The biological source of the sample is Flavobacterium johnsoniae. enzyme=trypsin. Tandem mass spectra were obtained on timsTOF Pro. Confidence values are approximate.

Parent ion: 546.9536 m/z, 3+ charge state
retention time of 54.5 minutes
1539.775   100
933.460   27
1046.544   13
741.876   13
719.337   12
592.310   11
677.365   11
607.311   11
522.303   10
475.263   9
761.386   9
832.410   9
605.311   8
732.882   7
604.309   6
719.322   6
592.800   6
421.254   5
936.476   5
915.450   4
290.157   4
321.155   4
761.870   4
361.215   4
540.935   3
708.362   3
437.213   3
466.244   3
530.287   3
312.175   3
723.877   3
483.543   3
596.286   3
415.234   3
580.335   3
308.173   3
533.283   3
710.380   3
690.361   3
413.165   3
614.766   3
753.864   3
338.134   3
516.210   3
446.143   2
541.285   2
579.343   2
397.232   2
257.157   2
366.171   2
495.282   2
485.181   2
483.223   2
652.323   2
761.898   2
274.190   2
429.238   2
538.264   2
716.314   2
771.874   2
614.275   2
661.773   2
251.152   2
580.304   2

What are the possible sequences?
#1 VGEGIHLTLN(deam)ENSVR 99%

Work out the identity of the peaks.
274.190 -> y2; 361.215 -> y3; 475.263 -> y4; 604.309 -> y5; 719.337 -> y6; 832.410 -> y7; 933.460 -> y8; 1046.544 -> y9; 592.310 -> y10++; 677.365 -> y12++; 741.876 -> y13++; 1539.775 -> y14; 732.882 -> b14++; 257.157 -> y2-NH3; 915.450 -> y8-H2O; 761.386 -> y14-H2O++; 761.870 -> y14-NH3++; 723.877 -> b14-H2O++; 541.285 -> precursor-NH3+++; 251.152 -> internal-IH; 308.173 -> internal-GIH; 421.254 -> internal-GIHL; 437.213 -> internal-EGIH